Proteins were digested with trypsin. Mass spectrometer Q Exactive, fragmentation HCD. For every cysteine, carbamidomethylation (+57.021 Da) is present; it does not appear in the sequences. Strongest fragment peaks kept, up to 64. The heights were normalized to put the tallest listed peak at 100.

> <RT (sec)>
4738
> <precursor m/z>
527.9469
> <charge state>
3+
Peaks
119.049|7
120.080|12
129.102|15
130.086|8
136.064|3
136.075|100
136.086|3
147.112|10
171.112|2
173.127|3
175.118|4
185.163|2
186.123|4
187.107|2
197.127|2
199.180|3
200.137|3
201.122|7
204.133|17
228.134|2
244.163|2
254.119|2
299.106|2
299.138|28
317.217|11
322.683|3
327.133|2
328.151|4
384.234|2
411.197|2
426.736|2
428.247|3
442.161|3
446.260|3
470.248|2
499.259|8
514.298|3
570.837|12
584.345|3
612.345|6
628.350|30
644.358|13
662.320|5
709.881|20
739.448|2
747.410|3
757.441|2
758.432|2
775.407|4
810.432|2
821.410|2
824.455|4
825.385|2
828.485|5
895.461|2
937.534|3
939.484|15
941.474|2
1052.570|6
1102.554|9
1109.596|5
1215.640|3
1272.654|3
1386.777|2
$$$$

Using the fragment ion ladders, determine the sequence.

For precursor m/z 527.9469 and charge 3+: neutral mass 1580.819 Da.

y series, read from the C-terminus, starting from water plus a proton (19.018):
y1 147.112: +128.094 = K
y2 204.133: +57.021 = G
y3 317.217: +113.084 = L/I
y4 446.260: +129.043 = E
y6 644.358: +198.098 = a mass that would fit P + T
y7 757.441: +113.083 = L/I
Intact peptide (MH+) less the final y ion: 824.39 = residues not identified by this step

The b series is read from the N-terminus and starts from a proton (1.007):
b2 327.133: +326.126 = a mass that would fit Y + Y
b3 442.161: +115.028 = D
b? 825.385: +383.224 = residues not identified by this step

The steps fix [326.126 Da]D[383.224 Da]L[198.098 Da]ELGK, where a mass stands for residues that they leave open. Any L could be I.

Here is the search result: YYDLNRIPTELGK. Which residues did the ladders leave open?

326.126 Da is YY, whose residues add up to 326.127.
383.224 Da is LNR, whose residues add up to 383.228.
198.098 Da is PT, whose residues add up to 198.100.
Peptide mass: 1580.820 Da (calculated).

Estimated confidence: 99%
Fragment assignments: [(136.075, "Imm-Y"), (628.350, "y11++"), (299.138, "a2+"), (709.881, "y12++"), (204.133, "y2+"), (129.102, "y1-H2O+"), (644.358, "y6+"), (570.837, "y10++"), (317.217, "y3+"), (147.112, "y1+"), (130.086, "y1-NH3+"), (499.259, "int(DLNR)"), (186.123, "y2-H2O+"), (328.151, "int(PTE)"), (442.161, "b3+"), (514.298, "y9++"), (200.137, "int(LN-CO)"), (322.683, "y6++"), (428.247, "y4-H2O+"), (446.260, "y4+"), (825.385, "b6+"), (171.112, "int(LG)"), (228.134, "int(LN)"), (187.107, "y2-NH3+"), (384.234, "int(LNR)"), (327.133, "b2+"), (757.441, "y7+")]